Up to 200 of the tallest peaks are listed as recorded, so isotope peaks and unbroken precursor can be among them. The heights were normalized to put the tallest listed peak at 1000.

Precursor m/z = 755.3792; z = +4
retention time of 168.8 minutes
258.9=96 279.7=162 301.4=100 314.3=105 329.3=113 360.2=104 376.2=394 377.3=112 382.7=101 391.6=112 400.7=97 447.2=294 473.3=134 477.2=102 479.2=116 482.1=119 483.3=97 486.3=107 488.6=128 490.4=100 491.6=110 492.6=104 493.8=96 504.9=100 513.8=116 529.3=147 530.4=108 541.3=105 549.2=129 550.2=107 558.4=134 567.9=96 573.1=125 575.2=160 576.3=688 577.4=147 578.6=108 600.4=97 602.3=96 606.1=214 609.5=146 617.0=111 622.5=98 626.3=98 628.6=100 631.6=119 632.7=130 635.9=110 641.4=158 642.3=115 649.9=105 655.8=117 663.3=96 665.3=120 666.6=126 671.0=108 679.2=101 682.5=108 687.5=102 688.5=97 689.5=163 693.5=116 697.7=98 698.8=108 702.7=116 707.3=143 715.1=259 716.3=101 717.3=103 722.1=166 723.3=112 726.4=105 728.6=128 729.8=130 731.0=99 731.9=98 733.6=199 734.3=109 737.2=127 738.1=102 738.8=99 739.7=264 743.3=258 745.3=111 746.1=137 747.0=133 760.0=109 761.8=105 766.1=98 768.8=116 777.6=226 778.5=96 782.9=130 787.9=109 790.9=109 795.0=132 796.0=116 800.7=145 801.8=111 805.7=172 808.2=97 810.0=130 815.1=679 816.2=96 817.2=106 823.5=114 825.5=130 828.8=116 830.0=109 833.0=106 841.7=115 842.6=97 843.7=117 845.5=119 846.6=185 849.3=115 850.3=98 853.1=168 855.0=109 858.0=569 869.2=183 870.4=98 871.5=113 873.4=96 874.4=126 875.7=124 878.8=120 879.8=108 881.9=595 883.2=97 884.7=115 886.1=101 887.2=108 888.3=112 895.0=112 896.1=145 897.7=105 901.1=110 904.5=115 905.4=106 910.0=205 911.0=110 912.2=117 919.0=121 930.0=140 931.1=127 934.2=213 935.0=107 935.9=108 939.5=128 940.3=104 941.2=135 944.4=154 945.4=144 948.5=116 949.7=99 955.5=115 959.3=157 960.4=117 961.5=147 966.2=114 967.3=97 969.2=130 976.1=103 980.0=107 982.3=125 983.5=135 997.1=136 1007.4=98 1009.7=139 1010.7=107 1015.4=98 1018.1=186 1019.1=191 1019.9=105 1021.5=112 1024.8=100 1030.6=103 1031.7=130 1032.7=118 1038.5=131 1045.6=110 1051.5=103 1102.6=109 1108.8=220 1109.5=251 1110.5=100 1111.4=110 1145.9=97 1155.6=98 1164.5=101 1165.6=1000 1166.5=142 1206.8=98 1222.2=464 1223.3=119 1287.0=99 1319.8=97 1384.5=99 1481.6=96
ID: LSDVDRDGMLDDEEFALASHLIEAK(+229.16) (near certain, 99%)
Molecular formula: C127[13C]4H209N32[15N]O46S
Theoretical neutral mass: 3017.4855 Da
Intensity explained: 19%
Bonds covered: 7 of 24
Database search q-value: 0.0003
Organism: Homo sapiens
Neutral mass: 3017.488 Da
Residues whose order the peaks leave open: L1-L10, D11-A18, H20-L21
Peak annotations: 376.2 y1 | 377.3 y1 M+1 | 447.2 y2 | 576.3 y3 | 577.4 y3 M+1 | 689.5 y4 | 815.1 b22³⁺ | 858.0 b23³⁺ | 881.9 b24³⁺ | 939.5 y6 | 997.1 b18²⁺ | 1102.6 b10 | 1165.6 b21²⁺ | 1222.2 b22²⁺

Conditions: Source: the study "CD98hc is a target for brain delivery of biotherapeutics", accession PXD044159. Derived from Homo sapiens. Digest: trypsin. The peptide ions were fragmented by CID; the mass spectrometer was Orbitrap Fusion. MS2 resolution: low (0.5 m/z tolerance).